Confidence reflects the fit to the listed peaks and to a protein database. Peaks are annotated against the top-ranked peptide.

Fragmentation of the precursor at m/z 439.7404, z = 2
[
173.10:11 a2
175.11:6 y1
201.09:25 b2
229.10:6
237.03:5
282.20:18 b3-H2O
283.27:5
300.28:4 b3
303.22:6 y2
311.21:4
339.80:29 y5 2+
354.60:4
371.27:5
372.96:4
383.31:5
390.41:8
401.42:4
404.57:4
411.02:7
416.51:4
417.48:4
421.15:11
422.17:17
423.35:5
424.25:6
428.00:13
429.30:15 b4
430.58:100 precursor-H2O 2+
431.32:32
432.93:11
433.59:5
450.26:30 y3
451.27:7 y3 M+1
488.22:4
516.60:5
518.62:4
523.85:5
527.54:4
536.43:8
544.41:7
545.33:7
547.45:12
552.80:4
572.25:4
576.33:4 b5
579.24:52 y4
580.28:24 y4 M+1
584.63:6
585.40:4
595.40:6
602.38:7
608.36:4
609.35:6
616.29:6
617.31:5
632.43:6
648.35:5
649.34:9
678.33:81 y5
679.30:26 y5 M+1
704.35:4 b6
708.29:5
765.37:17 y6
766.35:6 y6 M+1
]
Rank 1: LSVEFQR (confident)
Mods: none; Theoretical neutral mass: 877.4658 Da; Backbone bonds with an ion: 6 of 6; Measured neutral mass: 877.466 Da; Order not fixed by the main ion series: none

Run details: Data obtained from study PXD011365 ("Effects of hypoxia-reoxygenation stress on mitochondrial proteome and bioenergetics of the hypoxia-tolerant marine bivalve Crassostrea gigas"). The sample material stems from Magallana gigas. Proteins were proteolysed with trypsin. MS2 resolution: low (0.5 m/z tolerance).